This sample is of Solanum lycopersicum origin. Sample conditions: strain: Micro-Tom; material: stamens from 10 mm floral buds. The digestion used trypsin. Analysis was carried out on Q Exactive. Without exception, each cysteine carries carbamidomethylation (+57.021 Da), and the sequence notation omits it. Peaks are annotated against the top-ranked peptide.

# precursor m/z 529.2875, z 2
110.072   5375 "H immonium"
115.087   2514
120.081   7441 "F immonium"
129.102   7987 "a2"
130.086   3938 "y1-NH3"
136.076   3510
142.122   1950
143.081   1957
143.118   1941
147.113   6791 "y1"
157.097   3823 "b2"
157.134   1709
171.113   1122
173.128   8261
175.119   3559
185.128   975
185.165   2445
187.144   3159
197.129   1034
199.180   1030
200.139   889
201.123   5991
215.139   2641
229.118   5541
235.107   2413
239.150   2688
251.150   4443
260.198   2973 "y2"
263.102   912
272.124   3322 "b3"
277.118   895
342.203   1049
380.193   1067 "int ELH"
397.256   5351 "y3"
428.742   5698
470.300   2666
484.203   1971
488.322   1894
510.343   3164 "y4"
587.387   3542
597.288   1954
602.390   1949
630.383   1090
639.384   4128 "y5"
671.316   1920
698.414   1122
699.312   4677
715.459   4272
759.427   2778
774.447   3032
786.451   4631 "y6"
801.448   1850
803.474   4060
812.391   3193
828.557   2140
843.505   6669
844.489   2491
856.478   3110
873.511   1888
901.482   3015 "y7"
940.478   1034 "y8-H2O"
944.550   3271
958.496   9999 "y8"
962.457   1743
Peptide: VGDFELHLK, almost certain, 99%
Modifications: none
Elemental formula: C49H76N12O14
Calculated monoisotopic mass: 1056.5604 Da
Precursor error: +0.0 ppm
Cleavages seen: 8 of 8
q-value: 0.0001
Protein match: Lipoyl-binding domain-containing protein (LOC101263617, A0A3Q7GST8)